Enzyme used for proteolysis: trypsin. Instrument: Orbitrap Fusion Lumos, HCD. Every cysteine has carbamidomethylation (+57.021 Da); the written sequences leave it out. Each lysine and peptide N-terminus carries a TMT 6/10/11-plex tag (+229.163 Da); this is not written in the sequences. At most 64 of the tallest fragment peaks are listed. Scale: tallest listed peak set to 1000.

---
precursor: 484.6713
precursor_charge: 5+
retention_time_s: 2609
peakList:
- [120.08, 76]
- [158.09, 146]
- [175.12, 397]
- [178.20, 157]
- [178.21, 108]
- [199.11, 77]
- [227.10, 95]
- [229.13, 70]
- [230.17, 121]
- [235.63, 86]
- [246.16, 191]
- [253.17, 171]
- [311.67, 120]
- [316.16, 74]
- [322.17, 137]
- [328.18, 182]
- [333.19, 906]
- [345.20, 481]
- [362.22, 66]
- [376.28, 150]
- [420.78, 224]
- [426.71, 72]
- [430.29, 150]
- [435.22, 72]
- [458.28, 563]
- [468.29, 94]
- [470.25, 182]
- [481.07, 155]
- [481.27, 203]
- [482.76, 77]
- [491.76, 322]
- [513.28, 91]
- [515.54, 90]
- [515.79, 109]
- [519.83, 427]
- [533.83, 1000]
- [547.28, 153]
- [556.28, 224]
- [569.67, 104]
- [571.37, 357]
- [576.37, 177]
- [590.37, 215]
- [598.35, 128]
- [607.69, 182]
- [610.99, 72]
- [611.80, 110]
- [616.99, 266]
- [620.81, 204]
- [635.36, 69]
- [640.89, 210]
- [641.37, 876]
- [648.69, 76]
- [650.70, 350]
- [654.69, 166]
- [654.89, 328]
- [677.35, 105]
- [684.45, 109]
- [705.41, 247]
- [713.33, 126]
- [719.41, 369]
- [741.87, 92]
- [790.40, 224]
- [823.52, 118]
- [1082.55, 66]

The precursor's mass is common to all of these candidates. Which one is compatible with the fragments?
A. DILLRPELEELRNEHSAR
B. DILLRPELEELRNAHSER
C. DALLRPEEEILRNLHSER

Which one? A, DILLRPELEELRNEHSAR.

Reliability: very high
Explained peaks:
- 158.09: y1-NH3
- 175.12: y1
- 199.11: internal PE-CO
- 227.10: internal PE
- 229.13: y2-NH3
- 230.17: intact tag
- 235.63: y4++
- 246.16: y2
- 316.16: y3-NH3
- 328.18: y8+++
- 333.19: y3
- 345.20: b1
- 420.78: b5++
- 426.71: y7-NH3++
- 430.29: a2
- 435.22: y7++
- 458.28: b2
- 470.25: y4
- 481.07: precursor-H2O^5
- 481.27: precursor-NH3^5
- 482.76: y8-H2O++
- 491.76: y8++
- 513.28: internal ELRN
- 533.83: b7++
- 547.28: y9-H2O++
- 556.28: y9++
- 569.67: b12+++
- 571.37: b3
- 590.37: b8++
- 607.69: b13+++
- 611.80: y10-H2O++
- 616.99: y15+++
- 620.81: y10++
- 650.70: b14+++
- 654.69: y16+++
- 654.89: b9++
- 677.35: y11++
- 684.45: b4
- 713.33: y6
- 719.41: b10++
- 741.87: y12++
- 790.40: y13++
- 823.52: b5-NH3